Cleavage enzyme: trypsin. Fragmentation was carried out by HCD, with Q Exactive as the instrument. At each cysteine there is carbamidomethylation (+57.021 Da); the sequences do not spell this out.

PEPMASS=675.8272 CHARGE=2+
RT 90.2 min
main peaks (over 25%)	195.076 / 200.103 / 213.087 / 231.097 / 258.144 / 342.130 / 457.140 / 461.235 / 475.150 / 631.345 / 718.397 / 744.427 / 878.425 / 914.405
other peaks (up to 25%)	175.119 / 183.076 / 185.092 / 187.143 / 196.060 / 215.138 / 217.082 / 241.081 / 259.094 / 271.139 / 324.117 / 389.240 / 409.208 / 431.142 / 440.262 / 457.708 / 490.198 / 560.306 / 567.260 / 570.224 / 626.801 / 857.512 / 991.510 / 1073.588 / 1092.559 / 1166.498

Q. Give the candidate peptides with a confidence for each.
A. EETICSLEIEK
Match confidence: very strong, 99%
Competing matches: nothing close

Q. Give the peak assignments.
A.
ion	m/z
y3	389.240
y6	718.397
y7	878.425
y8	991.510
y9	1092.559
b2	259.094
y2-H2O	258.144
b2-H2O	241.081
b3-H2O	342.130
a2	231.097
internal CSLE	490.198

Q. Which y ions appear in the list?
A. y3, y6, y7, y8 and y9.